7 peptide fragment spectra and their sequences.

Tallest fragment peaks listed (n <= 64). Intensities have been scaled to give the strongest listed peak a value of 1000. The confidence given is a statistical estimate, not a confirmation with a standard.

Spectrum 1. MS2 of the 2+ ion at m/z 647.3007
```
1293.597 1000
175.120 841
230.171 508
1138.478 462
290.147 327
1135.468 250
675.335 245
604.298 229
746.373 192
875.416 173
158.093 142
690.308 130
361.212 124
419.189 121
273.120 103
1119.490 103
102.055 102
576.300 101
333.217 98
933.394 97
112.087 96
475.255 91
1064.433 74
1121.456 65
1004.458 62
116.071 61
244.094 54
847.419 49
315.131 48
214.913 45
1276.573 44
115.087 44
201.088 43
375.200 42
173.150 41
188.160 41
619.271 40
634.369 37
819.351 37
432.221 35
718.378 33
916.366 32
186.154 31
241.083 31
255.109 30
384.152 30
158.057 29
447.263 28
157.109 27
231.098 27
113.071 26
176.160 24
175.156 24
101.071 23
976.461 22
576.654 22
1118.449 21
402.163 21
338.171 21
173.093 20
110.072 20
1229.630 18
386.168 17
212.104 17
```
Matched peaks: 175.120 [y1 +R], 290.147 [y2 +D], 419.189 [y3 +E], 619.271 [y5 +AE], 690.308 [y6 +A], 819.351 [y7 +E], 933.394 [y8 +N], 361.212 [b1 +[+229.1629]-M], 475.255 [b2 +N], 604.298 [b3 +E], 675.335 [b4 +A], 746.373 [b5 +A], 875.416 [b6 +E], 1004.458 [b7 +E], 1119.490 [b8 +D], 157.109 [y1-H2O], 158.093 [y1-NH3], 273.120 [y2-NH3], 402.163 [y3-NH3], 916.366 [y8-NH3], 333.217 [a1], 447.263 [a2], 576.300 [a3], 718.378 [a5], 847.419 [a6], 976.461 [a7], 1293.597 [prec], 173.093 [int(EA-CO)], 201.088 [int(EA)], 244.094 [int(NE)], 315.131 [int(NEA)], 386.168 [int(NEAA)], 102.055 [immonium E], 112.087 [immonium R-NH3], 230.171 [tag ion]
Peptide: [+229.1629]-MNEAAEEDR (prob. 99%)

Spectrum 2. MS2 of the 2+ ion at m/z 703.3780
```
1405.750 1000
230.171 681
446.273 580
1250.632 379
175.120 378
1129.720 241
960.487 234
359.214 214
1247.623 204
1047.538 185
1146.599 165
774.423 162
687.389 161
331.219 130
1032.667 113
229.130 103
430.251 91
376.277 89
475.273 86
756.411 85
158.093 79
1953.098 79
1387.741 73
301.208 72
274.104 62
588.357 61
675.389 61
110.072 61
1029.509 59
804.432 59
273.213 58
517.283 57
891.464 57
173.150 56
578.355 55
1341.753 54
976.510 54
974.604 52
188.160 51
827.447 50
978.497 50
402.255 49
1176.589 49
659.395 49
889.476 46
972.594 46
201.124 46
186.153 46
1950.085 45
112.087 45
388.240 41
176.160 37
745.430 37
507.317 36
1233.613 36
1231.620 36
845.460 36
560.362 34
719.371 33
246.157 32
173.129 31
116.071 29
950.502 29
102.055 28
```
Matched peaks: 175.120 [y1 +R], 246.157 [y2 +A], 446.273 [y4 +SL], 719.371 [y7 +SAD], 889.476 [y9 +GL], 976.510 [y10 +S], 1047.538 [y11 +A], 359.214 [b1 +[+229.1629]-E], 430.251 [b2 +A], 517.283 [b3 +S], 687.389 [b5 +GL], 774.423 [b6 +S], 845.460 [b7 +A], 960.487 [b8 +D], 158.093 [y1-NH3], 229.130 [y2-NH3], 756.411 [b6-H2O], 827.447 [b7-H2O], 1029.509 [b9-H2O], 331.219 [a1], 402.255 [a2], 659.395 [a5], 1405.750 [prec], 274.104 [int(SAD)], 102.055 [immonium E], 112.087 [immonium R-NH3], 230.171 [tag ion]
Peptide: [+229.1629]-EASGLSADSLAR (prob. 99%)

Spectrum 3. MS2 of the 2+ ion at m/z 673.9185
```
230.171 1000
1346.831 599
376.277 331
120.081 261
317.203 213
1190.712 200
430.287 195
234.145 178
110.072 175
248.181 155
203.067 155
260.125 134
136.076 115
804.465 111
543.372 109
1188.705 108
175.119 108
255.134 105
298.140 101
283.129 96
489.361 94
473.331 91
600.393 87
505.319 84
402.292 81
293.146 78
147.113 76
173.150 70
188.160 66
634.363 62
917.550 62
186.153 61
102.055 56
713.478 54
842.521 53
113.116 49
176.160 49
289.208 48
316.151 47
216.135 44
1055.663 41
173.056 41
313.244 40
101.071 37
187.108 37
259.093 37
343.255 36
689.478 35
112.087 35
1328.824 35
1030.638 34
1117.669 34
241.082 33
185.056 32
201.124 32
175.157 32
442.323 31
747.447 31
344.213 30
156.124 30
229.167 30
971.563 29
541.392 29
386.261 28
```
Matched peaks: 376.277 [y1 +K[+229.1629]], 505.319 [y2 +E], 634.363 [y3 +E], 747.447 [y4 +L], 804.465 [y5 +G], 917.550 [y6 +L], 1030.638 [y7 +L], 317.203 [b1 +[+229.1629]-S], 430.287 [b2 +L], 543.372 [b3 +L], 600.393 [b4 +G], 713.478 [b5 +L], 842.521 [b6 +E], 971.563 [b7 +E], 289.208 [a1], 402.292 [a2], 1346.831 [prec], 102.055 [immonium E], 230.171 [tag ion]
Peptide: [+229.1629]-SLLGLEEK[+229.1629] (prob. 99%)

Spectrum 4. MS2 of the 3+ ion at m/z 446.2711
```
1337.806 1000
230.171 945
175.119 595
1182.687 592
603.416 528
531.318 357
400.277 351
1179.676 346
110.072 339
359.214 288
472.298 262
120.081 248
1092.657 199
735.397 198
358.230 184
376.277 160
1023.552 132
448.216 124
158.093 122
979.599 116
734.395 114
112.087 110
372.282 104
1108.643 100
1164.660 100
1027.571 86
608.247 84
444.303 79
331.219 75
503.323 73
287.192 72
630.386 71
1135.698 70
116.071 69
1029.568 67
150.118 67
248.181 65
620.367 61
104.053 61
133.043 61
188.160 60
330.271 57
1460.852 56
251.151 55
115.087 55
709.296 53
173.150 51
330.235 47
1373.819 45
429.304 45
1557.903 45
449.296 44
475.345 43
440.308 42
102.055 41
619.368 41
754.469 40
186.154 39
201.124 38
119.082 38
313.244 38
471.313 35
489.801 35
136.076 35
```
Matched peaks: 175.119 [y1 +R], 603.416 [y3 +K[+229.1629]A], 489.801 [y6^2 +IFD], 359.214 [b1 +[+229.1629]-E], 472.298 [b2 +I], 619.368 [b3 +F], 734.395 [b4 +D], 158.093 [y1-NH3], 331.219 [a1], 444.303 [a2], 620.367 [int(FDK[+229.1629])], 102.055 [immonium E], 112.087 [immonium R-NH3], 120.081 [immonium F], 230.171 [tag ion]
Peptide: [+229.1629]-EIFDK[+229.1629]AR (prob. 90%)

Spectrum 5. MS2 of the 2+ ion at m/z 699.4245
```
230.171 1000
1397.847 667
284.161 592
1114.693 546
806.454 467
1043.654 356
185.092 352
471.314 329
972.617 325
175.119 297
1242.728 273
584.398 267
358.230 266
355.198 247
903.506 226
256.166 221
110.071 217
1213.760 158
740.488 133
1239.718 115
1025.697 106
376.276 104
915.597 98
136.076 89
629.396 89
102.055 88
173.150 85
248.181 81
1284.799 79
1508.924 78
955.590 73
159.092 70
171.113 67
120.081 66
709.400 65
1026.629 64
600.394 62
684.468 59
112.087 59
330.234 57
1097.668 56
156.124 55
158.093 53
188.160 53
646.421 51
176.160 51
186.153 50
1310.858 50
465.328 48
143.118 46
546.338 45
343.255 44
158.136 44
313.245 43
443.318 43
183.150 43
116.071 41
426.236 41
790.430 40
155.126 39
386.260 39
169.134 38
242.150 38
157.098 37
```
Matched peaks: 175.119 [y1 +R], 646.421 [y4 +GK[+229.1629]G], 915.597 [y7 +GLV], 972.617 [y8 +G], 1043.654 [y9 +A], 1114.693 [y10 +A], 1213.760 [y11 +V], 1284.799 [y12 +A], 185.092 [b2 +[+42.0106]-AA], 284.161 [b3 +V], 355.198 [b4 +A], 426.236 [b5 +A], 158.093 [y1-NH3], 629.396 [y4-NH3], 955.590 [y8-NH3], 1026.629 [y9-NH3], 1097.668 [y10-NH3], 157.098 [a2], 256.166 [a3], 1397.847 [prec], 242.150 [int(AVA)], 112.087 [immonium R-NH3], 230.171 [tag ion]
Peptide: [+42.0106]-AAVAAGGLVGK[+229.1629]GR (prob. 99%)

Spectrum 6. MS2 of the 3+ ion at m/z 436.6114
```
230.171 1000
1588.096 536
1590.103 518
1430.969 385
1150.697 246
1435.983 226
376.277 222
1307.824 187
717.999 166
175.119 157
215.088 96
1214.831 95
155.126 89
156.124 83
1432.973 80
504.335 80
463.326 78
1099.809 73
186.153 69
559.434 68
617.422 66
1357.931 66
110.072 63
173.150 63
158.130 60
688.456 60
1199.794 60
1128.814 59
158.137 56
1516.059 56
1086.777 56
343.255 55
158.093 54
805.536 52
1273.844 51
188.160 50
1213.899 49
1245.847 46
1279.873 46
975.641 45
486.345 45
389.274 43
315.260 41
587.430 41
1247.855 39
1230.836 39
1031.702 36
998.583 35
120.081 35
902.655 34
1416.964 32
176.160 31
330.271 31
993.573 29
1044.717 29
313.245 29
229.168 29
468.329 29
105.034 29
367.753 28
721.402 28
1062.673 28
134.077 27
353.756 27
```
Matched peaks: 175.119 [y1 +R], 721.402 [y7], 587.430 [b1 +[+229.1629]-K[+229.1629]], 367.753 [b2^2 +F], 805.536 [b3 +A], 975.641 [b5 +IG], 1062.673 [b6 +S], 158.093 [y1-NH3], 559.434 [a1], 1307.824 [prec], 120.081 [immonium F], 230.171 [tag ion]
Peptide: [+229.1629]-K[+229.1629]FAIGSAR (prob. 90%)

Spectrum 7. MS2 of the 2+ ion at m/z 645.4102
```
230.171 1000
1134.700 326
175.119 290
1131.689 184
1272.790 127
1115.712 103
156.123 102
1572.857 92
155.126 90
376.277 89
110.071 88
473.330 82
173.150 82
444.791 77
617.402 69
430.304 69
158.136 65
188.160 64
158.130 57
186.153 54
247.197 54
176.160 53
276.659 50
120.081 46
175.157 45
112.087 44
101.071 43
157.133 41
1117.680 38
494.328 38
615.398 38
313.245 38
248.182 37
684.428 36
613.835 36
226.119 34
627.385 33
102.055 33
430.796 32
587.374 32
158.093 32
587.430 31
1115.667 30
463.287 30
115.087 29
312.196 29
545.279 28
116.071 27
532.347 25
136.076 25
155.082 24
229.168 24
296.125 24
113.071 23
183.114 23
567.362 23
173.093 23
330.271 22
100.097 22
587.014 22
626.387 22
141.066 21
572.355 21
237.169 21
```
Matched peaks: 175.119 [y1 +R], 572.355 [y5], 444.791 [b4^2], 494.328 [b5^2 +V], 1115.712 [b6 +Q], 158.093 [y1-NH3], 101.071 [immonium Q], 112.087 [immonium R-NH3], 230.171 [tag ion]
Peptide: [+229.1629]-MK[+229.1629]AVVQR (prob. 90%)

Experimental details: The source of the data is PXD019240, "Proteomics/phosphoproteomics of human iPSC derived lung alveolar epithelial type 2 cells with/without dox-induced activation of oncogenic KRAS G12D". Species sampled: Homo sapiens. The peptides come from proteins digested with trypsin. MS instrument: Q Exactive HF-X. Fragment peaks have been charge-reduced to 1+ wherever their charge could be determined.